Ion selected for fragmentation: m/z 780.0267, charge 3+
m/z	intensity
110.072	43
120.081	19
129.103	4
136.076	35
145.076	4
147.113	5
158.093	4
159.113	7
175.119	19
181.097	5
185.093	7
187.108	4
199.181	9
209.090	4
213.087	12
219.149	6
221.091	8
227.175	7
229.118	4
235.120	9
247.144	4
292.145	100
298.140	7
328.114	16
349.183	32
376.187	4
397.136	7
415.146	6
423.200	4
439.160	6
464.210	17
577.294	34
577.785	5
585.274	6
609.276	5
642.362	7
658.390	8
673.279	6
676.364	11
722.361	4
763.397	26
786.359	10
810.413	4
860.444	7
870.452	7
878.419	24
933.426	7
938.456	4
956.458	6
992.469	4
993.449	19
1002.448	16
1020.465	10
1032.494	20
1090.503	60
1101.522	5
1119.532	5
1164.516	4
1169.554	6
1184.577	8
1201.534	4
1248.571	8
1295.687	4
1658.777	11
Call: YGAM[Oxidation]PHLFSVEPDDSVLDSSR - 0.99
Mods: oxidation on M4; Calculated mass: 2337.0583 Da; Matched intensity: 66%; Cleavages seen: 16 of 20; Measured neutral mass: 2337.058 Da
Fragment assignments: [(175.119, "y1"), (349.183, "y3"), (464.210, "y4"), (577.294, "y5"), (676.364, "y6"), (763.397, "y7"), (878.419, "y8"), (993.449, "y9"), (1090.503, "y10"), (221.091, "b2"), (439.160, "b4"), (673.279, "b6"), (786.359, "b7"), (933.426, "b8"), (1020.465, "b9"), (1119.532, "b10"), (1248.571, "b11"), (158.093, "y1-NH3"), (1201.534, "y11-H2O"), (609.276, "b6-CH4SO"), (722.361, "b7-CH4SO"), (956.458, "b9-CH4SO"), (1002.448, "b9-H2O"), (1101.522, "b10-H2O"), (1184.577, "b11-CH4SO"), (992.469, "a9"), (159.113, "int(SV-CO)"), (185.093, "int(PD-CO)"), (187.108, "int(SV)"), (213.087, "int(PD)"), (229.118, "int(VE)"), (235.120, "int(PH)"), (328.114, "int(PDD)"), (415.146, "int(PDDS)"), (110.072, "Imm-H"), (120.081, "Imm-F"), (136.076, "Imm-Y")]

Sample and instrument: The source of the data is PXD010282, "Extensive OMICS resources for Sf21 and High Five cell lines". Species listed for the study: Spodoptera frugiperda and Trichoplusia ni. Sample conditions: strain: Sf21; material: cells; extract: tryptic peptides, high pH reversed-phase prefractionated; method: MaxQuant Andromeda peak list, HCD FTMS. Cleavage enzyme: trypsin. Where isotope peaks gave a fragment's charge, it was converted to its singly charged m/z.